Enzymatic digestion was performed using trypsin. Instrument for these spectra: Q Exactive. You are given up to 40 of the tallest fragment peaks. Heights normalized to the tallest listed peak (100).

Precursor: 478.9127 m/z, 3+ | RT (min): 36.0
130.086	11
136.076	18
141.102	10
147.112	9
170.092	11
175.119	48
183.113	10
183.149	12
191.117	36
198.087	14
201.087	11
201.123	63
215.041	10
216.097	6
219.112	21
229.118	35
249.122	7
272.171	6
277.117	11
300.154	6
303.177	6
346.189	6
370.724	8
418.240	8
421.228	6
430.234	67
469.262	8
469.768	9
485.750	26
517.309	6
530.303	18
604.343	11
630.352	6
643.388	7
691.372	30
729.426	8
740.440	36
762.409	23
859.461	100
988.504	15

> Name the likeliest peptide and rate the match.
VEAFEPASSVKDR (0.99)

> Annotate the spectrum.
y8 (859.461) | y8++ (430.234) | a2 (201.123) | y1 (175.119) | int. AF-CO (191.117) | b2 (229.118) | y6 (691.372) | y9-H2O++ (485.750) | y7 (762.409) | int. AF (219.112) | y9 (988.504) | int. EA (201.087) | y5 (604.343) | int. FE (277.117) | y3 (418.240) | int. FE-CO (249.122) | y4 (517.309) | b3 (300.154) | y6++ (346.189) | y8-H2O++ (421.228)